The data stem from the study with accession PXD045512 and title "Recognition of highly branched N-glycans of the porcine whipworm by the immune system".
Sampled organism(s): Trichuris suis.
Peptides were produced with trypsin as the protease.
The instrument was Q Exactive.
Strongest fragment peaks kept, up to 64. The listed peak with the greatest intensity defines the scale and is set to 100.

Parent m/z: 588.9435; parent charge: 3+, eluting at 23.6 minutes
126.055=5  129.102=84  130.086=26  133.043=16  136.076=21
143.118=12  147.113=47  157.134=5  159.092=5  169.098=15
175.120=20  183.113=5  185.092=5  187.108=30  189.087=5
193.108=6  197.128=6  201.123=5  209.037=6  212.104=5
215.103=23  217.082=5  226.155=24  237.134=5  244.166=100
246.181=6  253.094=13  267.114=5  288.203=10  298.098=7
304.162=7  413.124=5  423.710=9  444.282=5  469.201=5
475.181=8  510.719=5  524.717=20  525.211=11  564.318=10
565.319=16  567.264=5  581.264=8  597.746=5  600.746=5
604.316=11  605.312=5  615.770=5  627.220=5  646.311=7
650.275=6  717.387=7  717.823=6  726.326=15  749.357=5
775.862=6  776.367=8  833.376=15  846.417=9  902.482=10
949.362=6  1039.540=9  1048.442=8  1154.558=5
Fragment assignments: y1 = 147.113 | y2 = 244.166 | y4 = 444.282 | y5 = 604.316 | y6 = 717.387 | y8 = 902.482 | y9 = 1039.540 | y10 = 1154.558 | y11++ = 646.311 | y12++ = 726.326 | y13++ = 775.862 | y14++ = 833.376 | b2 = 215.103 | b9 = 1048.442 | b9++ = 524.717 | b10++ = 581.264 | y1-H2O = 129.102 | y1-NH3 = 130.086 | y2-H2O = 226.155 | y12-NH3++ = 717.823 | a2 = 187.108 | int SL-H2O = 183.113 | int SL = 201.123 | int HD = 253.094 | int C[Carbamidomethyl]H = 298.098 | int C[Carbamidomethyl]HD = 413.124 | immonium C(cam) = 133.043 | y13++ isotope = 776.367
Peptide: VDVC[Carbamidomethyl]HDHGQIC[Carbamidomethyl]SLPK
Probability: 99%
Alternative assignments: -
Modifications: carbamidomethylation on C4 and carbamidomethylation on C11
Elemental formula: C73H117N23O24S2
Calculated monoisotopic mass: 1763.8083 Da
Cleavages seen: 12 of 14
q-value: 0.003
Neutral mass: 1763.809 Da
Specificity: one end was not made by the enzyme
Residues whose order the peaks leave open: G8-Q9, S12-L13